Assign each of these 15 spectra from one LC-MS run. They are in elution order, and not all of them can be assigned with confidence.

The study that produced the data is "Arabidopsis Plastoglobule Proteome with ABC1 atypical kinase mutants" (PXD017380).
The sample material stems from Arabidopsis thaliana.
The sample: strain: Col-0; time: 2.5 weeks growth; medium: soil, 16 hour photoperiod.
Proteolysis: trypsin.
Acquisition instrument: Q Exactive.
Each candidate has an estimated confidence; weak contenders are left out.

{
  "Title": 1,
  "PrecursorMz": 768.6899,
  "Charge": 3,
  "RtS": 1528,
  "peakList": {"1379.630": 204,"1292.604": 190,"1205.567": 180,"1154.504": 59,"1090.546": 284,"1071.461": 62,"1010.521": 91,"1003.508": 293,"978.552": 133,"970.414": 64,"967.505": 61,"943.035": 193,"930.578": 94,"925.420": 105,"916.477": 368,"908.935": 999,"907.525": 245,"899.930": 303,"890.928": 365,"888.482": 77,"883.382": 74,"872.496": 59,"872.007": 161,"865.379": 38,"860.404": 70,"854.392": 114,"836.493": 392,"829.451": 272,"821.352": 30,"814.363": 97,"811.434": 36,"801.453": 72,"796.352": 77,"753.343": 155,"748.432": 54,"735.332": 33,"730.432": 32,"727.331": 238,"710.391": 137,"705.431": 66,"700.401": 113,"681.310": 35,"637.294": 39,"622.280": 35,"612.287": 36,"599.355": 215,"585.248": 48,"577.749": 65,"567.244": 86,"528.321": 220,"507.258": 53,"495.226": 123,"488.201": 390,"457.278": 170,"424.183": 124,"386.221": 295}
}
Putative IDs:
1. AAEDTPPATASSDSSST(fo)TAAAAPAK (60%)
2. AAEDTPPATASSDSSS(fo)TTAAAAPAK (20%)
3. AAEDTPPATASSDSS(fo)STTAAAAPAK (5%)
Measured neutral mass: 2303.048 Da
Fragment assignments for the leading candidate: 457.278 is y5; 488.201 is b5; 528.321 is y6; 567.244 is b6-H2O; 585.248 is b6; 599.355 is y7; 681.310 is y15-H2O 2+; 700.401 is y8; 735.332 is b8-H2O; 753.343 is b8; 811.434 is y9-H2O; 829.451 is y9; 854.392 is b9; 860.404 is y19 2+; 899.930 is y20-H2O 2+; 908.935 is y20 2+; 916.477 is y10; 925.420 is b10; 1003.508 is y11; 1090.546 is y12; 1205.567 is y13; 1292.604 is y14; 1379.630 is y15

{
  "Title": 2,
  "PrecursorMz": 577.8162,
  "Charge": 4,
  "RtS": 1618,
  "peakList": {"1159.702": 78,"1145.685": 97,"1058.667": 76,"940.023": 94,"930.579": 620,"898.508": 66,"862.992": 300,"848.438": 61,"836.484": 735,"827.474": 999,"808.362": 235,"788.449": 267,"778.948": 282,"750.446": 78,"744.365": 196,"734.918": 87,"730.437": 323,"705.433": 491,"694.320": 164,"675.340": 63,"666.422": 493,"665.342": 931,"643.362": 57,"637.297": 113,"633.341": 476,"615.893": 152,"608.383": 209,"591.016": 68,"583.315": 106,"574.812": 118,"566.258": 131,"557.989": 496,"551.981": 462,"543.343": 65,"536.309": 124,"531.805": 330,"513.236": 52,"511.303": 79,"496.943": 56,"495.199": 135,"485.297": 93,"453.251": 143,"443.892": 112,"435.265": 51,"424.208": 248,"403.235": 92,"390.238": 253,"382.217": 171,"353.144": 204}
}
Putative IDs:
1. DSPAAAAAPD(-h2o)GATATKPKPPPIGPK (40%)
Measured neutral mass: 2307.236 Da
Fragment assignments: 353.144 is b4-H2O; 453.251 is int PAAAAA; 513.236 is b6; 551.981 is y17 3+; 566.258 is b7-H2O; 608.383 is y6; 615.893 is y12 2+; 637.297 is b8-H2O; 705.433 is y7; 730.437 is y15 2+; 778.948 is y16 2+; 827.474 is y17 2+; 862.992 is y18 2+; 898.508 is y19 2+; 930.579 is y9; 1058.667 is y10; 1159.702 is y11

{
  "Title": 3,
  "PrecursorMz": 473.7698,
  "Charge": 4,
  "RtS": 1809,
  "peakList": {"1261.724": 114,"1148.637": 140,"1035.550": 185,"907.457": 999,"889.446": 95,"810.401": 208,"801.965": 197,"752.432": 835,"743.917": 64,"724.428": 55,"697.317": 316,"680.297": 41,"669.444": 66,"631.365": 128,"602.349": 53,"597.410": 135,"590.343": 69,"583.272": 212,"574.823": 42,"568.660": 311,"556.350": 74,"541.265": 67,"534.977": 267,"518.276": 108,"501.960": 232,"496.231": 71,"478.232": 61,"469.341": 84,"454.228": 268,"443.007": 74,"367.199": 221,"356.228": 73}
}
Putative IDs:
1. STTVGK(cam)LLKPLNSEYGK (75%)
Measured neutral mass: 1891.050 Da
Fragment assignments: 356.228 is int GK(cam)L; 367.199 is y3; 454.228 is y8 2+; 478.232 is y4-H2O; 496.231 is y4; 501.960 is y13 3+; 518.276 is y9 2+; 534.977 is y14 3+; 541.265 is int PLNSE; 568.660 is y15 3+; 574.823 is y10 2+; 583.272 is y5; 602.349 is y16 3+; 631.365 is y11 2+; 680.297 is y6-NH3; 697.317 is y6; 743.917 is y13-NH3 2+; 752.432 is y13 2+; 801.965 is y14 2+; 810.401 is y7; 889.446 is y8-H2O; 907.457 is y8; 1035.550 is y9; 1148.637 is y10; 1261.724 is y11

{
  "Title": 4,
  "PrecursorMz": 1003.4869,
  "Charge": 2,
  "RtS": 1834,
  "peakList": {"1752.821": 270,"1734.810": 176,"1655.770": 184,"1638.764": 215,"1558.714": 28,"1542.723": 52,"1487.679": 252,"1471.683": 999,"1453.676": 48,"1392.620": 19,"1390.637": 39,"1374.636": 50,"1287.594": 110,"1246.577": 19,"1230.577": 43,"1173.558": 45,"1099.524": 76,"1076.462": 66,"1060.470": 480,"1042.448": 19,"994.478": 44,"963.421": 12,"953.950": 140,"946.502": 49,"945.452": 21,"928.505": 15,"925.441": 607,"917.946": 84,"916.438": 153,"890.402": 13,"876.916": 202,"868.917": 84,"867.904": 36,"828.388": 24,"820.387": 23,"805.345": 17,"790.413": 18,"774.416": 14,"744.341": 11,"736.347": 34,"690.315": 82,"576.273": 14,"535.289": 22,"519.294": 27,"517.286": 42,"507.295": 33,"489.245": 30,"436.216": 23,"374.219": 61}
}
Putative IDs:
1. VGPPP(ox)APSGGLPGTDNSDQAR (70%)
Measured neutral mass: 2004.959 Da
Fragment assignments: 374.219 is y3; 489.245 is y4; 507.295 is a6; 517.286 is b6-H2O; 535.289 is b6; 576.273 is y5; 690.315 is y6; 736.347 is y15 2+; 805.345 is y7; 828.388 is y17 2+; 867.904 is y18-H2O 2+; 876.916 is y18 2+; 916.438 is y19-H2O 2+; 925.441 is y19 2+; 928.505 is b11-H2O; 945.452 is y20-NH3 2+; 946.502 is b11; 953.950 is y20 2+; 963.421 is y9; 994.478 is precursor-H2O 2+; 1042.448 is y10-H2O; 1060.470 is y10; 1173.558 is y11; 1230.577 is y12; 1287.594 is y13; 1374.636 is y14; 1453.676 is y15-H2O; 1471.683 is y15; 1542.723 is y16; 1638.764 is y17-NH3; 1655.770 is y17; 1734.810 is y18-H2O; 1752.821 is y18

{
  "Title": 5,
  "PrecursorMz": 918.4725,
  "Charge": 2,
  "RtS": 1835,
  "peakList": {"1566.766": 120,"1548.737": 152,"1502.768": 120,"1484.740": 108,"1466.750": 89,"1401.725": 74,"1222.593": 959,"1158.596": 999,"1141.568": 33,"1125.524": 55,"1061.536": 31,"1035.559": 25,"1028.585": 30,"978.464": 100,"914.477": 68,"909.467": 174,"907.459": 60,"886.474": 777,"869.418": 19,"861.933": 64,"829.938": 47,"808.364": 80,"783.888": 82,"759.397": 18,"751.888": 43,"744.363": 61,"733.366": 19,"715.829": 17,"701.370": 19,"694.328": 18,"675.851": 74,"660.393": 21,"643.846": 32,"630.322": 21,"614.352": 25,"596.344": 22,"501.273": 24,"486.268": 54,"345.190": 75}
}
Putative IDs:
1. IK(fo)TDKPFGINGSM(ox)DLR (70%)
2. (fo)-IKTDKPFGINGSM(ox)DLR (15%)
Measured neutral mass: 1834.930 Da
Fragment assignments for the leading candidate: 486.268 is y4-CH4SO; 501.273 is int K(fo)TDK; 596.344 is b5-H2O; 614.352 is b5; 630.322 is y6-CH4SO; 643.846 is b12 2+; 675.851 is y12 2+; 694.328 is y6; 733.366 is y13 2+; 744.363 is y7-CH4SO; 751.888 is y14-CH4SO 2+; 783.888 is y14 2+; 808.364 is y7; 829.938 is y15-CH4SO 2+; 861.933 is y15 2+; 886.474 is precursor-CH4SO 2+; 909.467 is precursor-H2O 2+; 914.477 is y9-CH4SO; 978.464 is y9; 1028.585 is b9; 1061.536 is y10-CH4SO; 1125.524 is y10; 1158.596 is y11-CH4SO; 1222.593 is y11; 1401.725 is y13-CH4SO; 1484.740 is b14-CH4SO; 1502.768 is y14-CH4SO; 1548.737 is b14; 1566.766 is y14

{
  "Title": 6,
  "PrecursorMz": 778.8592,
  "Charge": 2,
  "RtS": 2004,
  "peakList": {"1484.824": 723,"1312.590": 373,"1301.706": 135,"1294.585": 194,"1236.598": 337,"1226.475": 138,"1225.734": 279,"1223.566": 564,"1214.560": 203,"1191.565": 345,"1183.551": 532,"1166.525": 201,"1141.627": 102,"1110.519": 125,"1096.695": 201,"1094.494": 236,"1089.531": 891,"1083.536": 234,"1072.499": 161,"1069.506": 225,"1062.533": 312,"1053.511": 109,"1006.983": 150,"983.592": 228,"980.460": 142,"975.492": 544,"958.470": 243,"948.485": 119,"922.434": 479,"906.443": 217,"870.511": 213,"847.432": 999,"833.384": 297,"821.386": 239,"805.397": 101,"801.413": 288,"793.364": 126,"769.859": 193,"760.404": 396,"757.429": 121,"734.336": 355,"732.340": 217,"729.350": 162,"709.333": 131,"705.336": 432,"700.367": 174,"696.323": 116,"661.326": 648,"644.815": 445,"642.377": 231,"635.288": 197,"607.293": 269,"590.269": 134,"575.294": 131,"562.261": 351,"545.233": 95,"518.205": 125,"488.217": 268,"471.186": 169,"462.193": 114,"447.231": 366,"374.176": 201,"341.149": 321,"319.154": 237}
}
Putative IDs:
1. FPENFTSC(cam)QDLAK (75%)
Measured neutral mass: 1555.704 Da
Fragment assignments: 341.149 is int PEN; 374.176 is b3; 471.186 is b4-NH3; 488.217 is b4; 607.293 is a5; 635.288 is b5; 696.323 is y12-H2O 2+; 705.336 is y12 2+; 769.859 is precursor-H2O 2+; 821.386 is y7; 922.434 is y8; 1069.506 is y9; 1166.525 is y10-NH3; 1183.551 is y10; 1226.475 is b10; 1294.585 is y11-H2O; 1312.590 is y11

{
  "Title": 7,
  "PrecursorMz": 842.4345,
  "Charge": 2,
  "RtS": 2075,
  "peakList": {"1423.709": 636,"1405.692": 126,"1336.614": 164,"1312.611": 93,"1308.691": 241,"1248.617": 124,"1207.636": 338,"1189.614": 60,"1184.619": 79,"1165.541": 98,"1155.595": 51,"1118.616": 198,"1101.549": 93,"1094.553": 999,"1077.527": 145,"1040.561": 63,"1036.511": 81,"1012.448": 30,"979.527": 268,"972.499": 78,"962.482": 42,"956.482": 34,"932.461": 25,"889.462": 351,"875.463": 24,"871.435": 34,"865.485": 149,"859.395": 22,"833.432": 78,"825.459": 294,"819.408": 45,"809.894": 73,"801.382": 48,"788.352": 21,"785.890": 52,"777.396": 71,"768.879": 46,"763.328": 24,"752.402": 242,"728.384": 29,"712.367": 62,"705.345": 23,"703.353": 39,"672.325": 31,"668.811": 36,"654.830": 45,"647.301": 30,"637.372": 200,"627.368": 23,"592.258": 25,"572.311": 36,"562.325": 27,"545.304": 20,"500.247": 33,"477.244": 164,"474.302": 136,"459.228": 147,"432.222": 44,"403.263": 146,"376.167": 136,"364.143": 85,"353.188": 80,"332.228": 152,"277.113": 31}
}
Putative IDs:
1. LFDTIDNLDYAAK(cam)K (70%)
2. LFDTIDNLDYAAKK(cam) (5%)
Measured neutral mass: 1682.854 Da
Fragment assignments for the leading candidate: 332.228 is y2; 403.263 is y3; 459.228 is b4-H2O; 474.302 is y4; 477.244 is b4; 572.311 is b5-H2O; 637.372 is y5; 703.353 is y12-H2O 2+; 705.345 is b6; 712.367 is y12 2+; 752.402 is y6; 785.890 is y13 2+; 801.382 is b7-H2O; 833.432 is precursor-H2O 2+; 865.485 is y7; 932.461 is b8; 962.482 is y8-NH3; 979.527 is y8; 1077.527 is y9-NH3; 1094.553 is y9; 1189.614 is y10-H2O; 1207.636 is y10; 1308.691 is y11; 1405.692 is y12-H2O; 1423.709 is y12

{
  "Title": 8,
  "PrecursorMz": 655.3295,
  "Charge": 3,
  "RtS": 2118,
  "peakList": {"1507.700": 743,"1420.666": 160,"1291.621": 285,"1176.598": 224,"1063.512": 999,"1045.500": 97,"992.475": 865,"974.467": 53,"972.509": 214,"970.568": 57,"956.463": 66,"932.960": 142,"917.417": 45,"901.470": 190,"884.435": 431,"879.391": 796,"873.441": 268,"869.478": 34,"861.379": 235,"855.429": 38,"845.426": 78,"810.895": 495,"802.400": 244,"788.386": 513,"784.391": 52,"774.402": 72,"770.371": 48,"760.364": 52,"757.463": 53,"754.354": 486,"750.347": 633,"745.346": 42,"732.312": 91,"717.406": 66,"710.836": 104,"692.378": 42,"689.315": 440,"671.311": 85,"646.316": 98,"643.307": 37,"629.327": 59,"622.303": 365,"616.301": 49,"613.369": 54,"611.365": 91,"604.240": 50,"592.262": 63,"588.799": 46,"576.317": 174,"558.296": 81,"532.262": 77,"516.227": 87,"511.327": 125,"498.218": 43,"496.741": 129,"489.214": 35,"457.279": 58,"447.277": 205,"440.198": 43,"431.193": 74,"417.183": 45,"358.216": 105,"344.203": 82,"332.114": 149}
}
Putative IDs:
1. VPFISEDIALEC(cam)E(me)GKDK (35%)
2. VPFISEDIALEC(cam)EGKD(me)K (25%)
3. VPFISEDIALEC(cam)EGK(me)DK (20%)
Measured neutral mass: 1962.967 Da
Fragment assignments for the leading candidate: 358.216 is int PFI; 431.193 is y7-H2O 2+; 440.198 is y7 2+; 457.279 is b4; 489.214 is int C(cam)E(me)GK; 496.741 is y8 2+; 532.262 is y9 2+; 588.799 is y10 2+; 622.303 is y16 3+; 646.316 is y11 2+; 689.315 is int PFISED; 710.836 is y12 2+; 745.346 is y13-H2O 2+; 750.347 is y6; 754.354 is y13 2+; 770.371 is b7-H2O; 788.386 is b7; 810.895 is y14 2+; 861.379 is y7-H2O; 879.391 is y7; 884.435 is y15 2+; 901.470 is b8; 932.960 is y16 2+; 972.509 is b9; 974.467 is y8-H2O; 992.475 is y8; 1045.500 is y9-H2O; 1063.512 is y9; 1176.598 is y10; 1291.621 is y11; 1420.666 is y12; 1507.700 is y13

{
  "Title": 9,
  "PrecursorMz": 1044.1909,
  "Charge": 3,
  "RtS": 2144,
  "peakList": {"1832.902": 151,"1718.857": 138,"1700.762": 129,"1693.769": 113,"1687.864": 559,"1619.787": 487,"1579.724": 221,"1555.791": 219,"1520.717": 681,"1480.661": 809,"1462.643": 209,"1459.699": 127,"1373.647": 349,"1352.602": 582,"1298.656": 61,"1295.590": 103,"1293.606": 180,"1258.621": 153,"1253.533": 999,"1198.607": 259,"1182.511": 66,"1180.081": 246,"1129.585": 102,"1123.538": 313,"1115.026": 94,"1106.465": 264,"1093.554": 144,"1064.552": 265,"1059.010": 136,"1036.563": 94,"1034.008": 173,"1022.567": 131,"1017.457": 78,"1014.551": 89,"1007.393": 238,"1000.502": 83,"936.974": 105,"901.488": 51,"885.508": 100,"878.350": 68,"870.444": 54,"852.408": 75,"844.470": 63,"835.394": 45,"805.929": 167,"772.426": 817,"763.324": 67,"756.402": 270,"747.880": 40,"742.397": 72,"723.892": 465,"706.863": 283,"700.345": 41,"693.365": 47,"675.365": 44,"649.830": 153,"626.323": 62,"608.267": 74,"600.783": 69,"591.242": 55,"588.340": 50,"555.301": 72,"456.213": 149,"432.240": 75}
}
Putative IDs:
1. IVFK(cam)NNAGYPHNVVFDEDEIPSGVDVAK (70%)
Measured neutral mass: 3129.551 Da
Fragment assignments: 432.240 is y4; 456.213 is int PSGVD; 588.340 is y6; 649.830 is b11 2+; 675.365 is y7; 706.863 is b12 2+; 747.880 is b13-NH3 2+; 756.402 is b13 2+; 772.426 is y8; 805.929 is b14 2+; 844.470 is b7; 870.444 is b15-H2O 2+; 885.508 is y9; 901.488 is b8; 936.974 is b16 2+; 1014.551 is y10; 1034.008 is y19 2+; 1036.563 is a9; 1059.010 is b18 2+; 1064.552 is b9; 1115.026 is b19-NH3 2+; 1123.538 is b19 2+; 1129.585 is y11; 1180.081 is b20 2+; 1258.621 is y12; 1293.606 is y24 2+; 1298.656 is b11; 1373.647 is y13; 1459.699 is y26 2+; 1520.717 is y14; 1619.787 is y15; 1718.857 is y16; 1832.902 is y17

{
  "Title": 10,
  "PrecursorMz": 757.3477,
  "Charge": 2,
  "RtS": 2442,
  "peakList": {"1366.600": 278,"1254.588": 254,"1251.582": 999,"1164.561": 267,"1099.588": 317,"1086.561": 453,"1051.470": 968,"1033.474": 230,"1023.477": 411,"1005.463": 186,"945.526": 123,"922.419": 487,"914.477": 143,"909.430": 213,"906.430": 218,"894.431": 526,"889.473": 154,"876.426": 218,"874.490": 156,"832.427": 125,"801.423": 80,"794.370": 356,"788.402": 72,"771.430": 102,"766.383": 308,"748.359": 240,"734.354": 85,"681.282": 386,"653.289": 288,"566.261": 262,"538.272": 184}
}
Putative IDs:
1. FDSLEQLDEFS(fo)R (80%)
Measured neutral mass: 1512.681 Da
Fragment assignments: 566.261 is y4; 681.282 is y5; 794.370 is y6; 922.419 is y7; 1033.474 is y8-H2O; 1051.470 is y8; 1164.561 is y9; 1251.582 is y10; 1366.600 is y11

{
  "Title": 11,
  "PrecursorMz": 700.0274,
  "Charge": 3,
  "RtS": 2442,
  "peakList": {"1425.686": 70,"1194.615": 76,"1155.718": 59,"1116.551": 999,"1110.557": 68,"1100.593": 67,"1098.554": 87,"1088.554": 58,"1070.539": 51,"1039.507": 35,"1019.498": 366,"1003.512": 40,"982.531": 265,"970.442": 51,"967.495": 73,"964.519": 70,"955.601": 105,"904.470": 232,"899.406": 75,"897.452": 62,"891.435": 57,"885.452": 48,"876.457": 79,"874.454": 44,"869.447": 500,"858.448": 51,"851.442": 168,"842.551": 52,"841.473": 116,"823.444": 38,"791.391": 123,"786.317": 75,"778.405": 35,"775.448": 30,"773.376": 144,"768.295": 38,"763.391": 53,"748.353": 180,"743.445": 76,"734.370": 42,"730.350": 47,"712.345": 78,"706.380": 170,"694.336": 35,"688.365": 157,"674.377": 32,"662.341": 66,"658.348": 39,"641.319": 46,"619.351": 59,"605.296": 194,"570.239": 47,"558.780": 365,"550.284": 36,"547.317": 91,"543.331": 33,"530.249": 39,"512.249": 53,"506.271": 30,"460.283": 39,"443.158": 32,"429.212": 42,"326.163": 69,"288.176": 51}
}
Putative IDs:
1. KFETLSYLPDLT(fo)DSELAK (90%)
Bonds covered: 11 of 17
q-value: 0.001
Measured neutral mass: 2097.060 Da
Stretches of unproven order: K1-T4, E15-K18
Fragment assignments: 460.283 is y4; 506.271 is b4; 547.317 is y5; 558.780 is y10 2+; 619.351 is b5; 662.341 is y6; 706.380 is b6; 773.376 is y7-H2O; 791.391 is y7; 851.442 is b7-H2O; 869.447 is b7; 904.470 is y8; 964.519 is b8-H2O; 982.531 is b8; 1019.498 is y9; 1116.551 is y10; 1194.615 is b10

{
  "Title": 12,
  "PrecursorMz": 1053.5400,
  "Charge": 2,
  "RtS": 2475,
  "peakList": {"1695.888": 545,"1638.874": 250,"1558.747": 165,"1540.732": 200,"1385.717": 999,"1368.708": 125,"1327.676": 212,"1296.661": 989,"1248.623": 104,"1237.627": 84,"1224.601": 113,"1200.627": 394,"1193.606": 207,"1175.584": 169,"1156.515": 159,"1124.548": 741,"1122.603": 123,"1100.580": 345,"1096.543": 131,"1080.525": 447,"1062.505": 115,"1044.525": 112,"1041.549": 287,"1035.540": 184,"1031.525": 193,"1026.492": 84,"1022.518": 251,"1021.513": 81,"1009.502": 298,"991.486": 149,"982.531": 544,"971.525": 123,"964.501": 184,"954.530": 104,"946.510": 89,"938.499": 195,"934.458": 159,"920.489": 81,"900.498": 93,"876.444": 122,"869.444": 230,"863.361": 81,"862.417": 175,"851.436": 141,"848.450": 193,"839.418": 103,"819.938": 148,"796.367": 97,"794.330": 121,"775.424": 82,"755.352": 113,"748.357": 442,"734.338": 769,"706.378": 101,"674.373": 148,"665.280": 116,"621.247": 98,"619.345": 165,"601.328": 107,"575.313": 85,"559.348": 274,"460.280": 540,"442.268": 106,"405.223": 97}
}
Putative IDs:
1. KFETLSYLPDLTDVELAK + an aluminium ion in place of three protons (+23.958 Da) (site open) (90%)
Measured neutral mass: 2105.065 Da
Fragment assignments: 442.268 is y4-H2O; 460.280 is y4; 559.348 is y5; 619.345 is b5; 665.280 is int PD(al)LTDV; 674.373 is y6; 706.378 is b6; 775.424 is y7; 851.436 is y15 2+; 869.444 is b7; 954.530 is a8; 982.531 is b8; 1044.525 is precursor-H2O 2+; 1124.548 is y10; 1237.627 is y11

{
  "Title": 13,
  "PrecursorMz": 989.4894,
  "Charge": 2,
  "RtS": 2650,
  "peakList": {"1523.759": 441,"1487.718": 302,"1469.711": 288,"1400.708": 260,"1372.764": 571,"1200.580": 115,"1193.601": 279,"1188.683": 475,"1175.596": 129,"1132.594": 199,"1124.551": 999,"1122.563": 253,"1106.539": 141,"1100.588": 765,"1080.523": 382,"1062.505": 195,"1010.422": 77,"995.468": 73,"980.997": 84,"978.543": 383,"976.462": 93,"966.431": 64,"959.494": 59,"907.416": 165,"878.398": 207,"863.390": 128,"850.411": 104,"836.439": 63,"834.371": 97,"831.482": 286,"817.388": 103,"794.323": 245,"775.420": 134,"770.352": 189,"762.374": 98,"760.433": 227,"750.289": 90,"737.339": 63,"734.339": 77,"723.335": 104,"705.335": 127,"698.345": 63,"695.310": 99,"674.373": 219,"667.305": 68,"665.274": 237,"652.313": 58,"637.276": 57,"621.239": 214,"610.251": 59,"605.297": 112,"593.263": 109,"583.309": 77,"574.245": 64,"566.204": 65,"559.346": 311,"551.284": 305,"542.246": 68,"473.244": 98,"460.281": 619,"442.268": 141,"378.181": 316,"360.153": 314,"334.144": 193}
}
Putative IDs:
1. FETLSYLPDLTDVELAK + an aluminium ion in place of three protons (+23.958 Da) (site open) (40%)
Measured neutral mass: 1976.964 Da
Fragment assignments: 360.153 is b3-H2O; 442.268 is y4-H2O; 460.281 is y4; 473.244 is b4-H2O; 559.346 is y5; 566.204 is int PD(al)LTD; 665.274 is int PD(al)LTDV; 674.373 is y6; 723.335 is b6-H2O; 775.420 is y7; 1106.539 is y10-H2O; 1124.551 is y10; 1400.708 is y12; 1469.711 is y13-H2O; 1487.718 is y13

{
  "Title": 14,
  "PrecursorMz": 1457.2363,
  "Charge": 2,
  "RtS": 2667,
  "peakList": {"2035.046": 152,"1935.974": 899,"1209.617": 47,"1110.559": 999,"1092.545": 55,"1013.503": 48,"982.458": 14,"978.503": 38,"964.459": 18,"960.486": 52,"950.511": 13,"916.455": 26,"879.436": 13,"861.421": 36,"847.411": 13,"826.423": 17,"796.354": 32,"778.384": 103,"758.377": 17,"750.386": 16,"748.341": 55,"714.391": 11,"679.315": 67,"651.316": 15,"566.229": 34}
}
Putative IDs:
1. SLPTGYM(ox)LVPYATFFVPPGTGGGGGGTPAK (50%)
2. SLP(ox)TGYMLVPYATFFVPPGTGGGGGGTPAK (10%)
Measured neutral mass: 2912.458 Da
Fragment assignments for the leading candidate: 566.229 is int PTGYM(ox); 679.315 is int PTGYM(ox)L; 748.341 is b7-H2O; 758.377 is y10; 861.421 is b8-H2O; 879.436 is b8; 916.455 is y12; 950.511 is a9; 960.486 is b9-H2O; 978.503 is b9; 1013.503 is y13; 1092.545 is y14-H2O; 1110.559 is y14; 1209.617 is y15; 1935.974 is y21; 2035.046 is y22

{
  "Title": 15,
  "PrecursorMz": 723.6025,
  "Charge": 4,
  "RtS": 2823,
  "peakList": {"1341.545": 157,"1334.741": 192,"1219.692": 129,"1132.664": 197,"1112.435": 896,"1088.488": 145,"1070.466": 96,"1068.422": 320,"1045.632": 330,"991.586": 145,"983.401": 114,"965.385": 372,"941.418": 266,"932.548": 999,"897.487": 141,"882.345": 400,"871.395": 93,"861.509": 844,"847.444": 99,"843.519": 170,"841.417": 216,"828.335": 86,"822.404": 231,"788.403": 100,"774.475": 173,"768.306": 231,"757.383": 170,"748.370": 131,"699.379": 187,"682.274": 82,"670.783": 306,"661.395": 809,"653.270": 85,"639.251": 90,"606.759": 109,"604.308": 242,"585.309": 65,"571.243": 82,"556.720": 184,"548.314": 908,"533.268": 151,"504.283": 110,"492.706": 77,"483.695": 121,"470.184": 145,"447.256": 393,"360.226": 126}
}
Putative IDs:
1. LSTSPEENTEVEAFNSSLASLITSVNK and an aluminium ion in place of three protons (+23.958 Da), position not fixed by the fragments (90%)
Measured neutral mass: 2890.381 Da
Fragment assignments: 360.226 is y3; 447.256 is y4; 548.314 is y5; 639.251 is b6; 661.395 is y6; 768.306 is b7; 774.475 is y7; 861.509 is y8; 882.345 is b8; 932.548 is y9; 965.385 is b9-H2O; 983.401 is b9; 1045.632 is y10; 1112.435 is b10; 1132.664 is y11; 1219.692 is y12